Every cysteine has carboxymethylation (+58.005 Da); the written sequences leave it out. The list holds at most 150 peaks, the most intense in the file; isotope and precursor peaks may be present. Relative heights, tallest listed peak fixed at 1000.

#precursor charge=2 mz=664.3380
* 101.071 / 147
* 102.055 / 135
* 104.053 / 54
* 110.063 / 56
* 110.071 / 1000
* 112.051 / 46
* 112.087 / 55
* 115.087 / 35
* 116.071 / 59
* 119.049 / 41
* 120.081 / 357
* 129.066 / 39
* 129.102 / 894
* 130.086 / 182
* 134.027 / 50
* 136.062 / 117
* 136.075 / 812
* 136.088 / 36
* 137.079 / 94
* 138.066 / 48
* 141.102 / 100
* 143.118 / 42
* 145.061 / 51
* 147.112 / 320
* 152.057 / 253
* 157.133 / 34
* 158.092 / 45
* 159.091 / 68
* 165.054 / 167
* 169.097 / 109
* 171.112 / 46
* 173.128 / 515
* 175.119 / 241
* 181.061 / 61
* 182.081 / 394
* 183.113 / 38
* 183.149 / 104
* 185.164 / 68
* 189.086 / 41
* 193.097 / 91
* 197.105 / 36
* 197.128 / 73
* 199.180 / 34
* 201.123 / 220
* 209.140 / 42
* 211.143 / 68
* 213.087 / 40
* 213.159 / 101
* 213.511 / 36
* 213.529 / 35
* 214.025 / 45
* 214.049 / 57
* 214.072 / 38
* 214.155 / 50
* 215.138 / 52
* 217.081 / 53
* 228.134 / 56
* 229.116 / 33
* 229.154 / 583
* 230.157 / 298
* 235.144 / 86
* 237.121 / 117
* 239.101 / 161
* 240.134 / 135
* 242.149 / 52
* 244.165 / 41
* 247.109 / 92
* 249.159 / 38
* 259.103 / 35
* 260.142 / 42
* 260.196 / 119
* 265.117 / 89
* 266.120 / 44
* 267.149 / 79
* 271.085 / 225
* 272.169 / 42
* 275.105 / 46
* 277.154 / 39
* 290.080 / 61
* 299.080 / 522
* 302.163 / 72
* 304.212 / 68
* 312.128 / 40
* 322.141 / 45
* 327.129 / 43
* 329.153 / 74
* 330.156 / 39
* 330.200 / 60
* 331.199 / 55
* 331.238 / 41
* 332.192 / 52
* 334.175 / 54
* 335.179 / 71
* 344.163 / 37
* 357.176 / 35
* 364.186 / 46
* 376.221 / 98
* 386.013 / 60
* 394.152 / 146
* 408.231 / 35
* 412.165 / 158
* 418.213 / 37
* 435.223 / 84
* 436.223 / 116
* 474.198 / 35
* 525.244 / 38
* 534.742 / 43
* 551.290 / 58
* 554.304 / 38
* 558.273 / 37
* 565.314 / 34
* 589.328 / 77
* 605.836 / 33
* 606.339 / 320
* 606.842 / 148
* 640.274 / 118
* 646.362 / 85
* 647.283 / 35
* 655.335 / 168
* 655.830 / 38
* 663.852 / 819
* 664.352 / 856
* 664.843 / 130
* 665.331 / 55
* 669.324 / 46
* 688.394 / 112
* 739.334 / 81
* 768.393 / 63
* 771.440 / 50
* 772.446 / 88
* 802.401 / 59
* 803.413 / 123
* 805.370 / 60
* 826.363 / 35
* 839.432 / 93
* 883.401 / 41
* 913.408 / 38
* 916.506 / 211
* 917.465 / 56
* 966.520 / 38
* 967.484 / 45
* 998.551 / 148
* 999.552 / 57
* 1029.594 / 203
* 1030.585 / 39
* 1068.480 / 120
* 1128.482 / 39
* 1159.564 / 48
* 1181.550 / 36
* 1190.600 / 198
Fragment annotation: y1 at 147.112; y2 at 260.196; y3 at 331.238; y6 at 589.328; y7 at 688.394; y8 at 803.413; y9 at 916.506; y10 at 1029.594; y11 at 1190.600; b2 at 299.080; b3 at 412.165; b4 at 525.244; b5 at 640.274; b6 at 739.334; b7 at 826.363; b8 at 883.401; b10 at 1068.480; b10++ at 534.742; b11 at 1181.550; y1-H2O at 129.102; y1-NH3 at 130.086; b3-H2O at 394.152; a2 at 271.085; p-H2O++ at 655.335; internal-SGN at 259.103; Imm-H at 110.071
Best match: HCILDVSGNAIK
Confidence in the match: high, 99%
Chemical formula: C56H94N16O19S | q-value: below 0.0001 | Residues whose order the peaks leave open: none

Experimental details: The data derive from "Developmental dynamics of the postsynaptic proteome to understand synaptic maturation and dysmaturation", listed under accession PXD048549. The study's record names Callithrix jacchus and Mus musculus. Recorded for this sample: health: normal; time: adult; extract: postsynaptic density fraction. Protease: trypsin. Peptides were fragmented with HCD and the spectra were recorded on Q Exactive HF-X.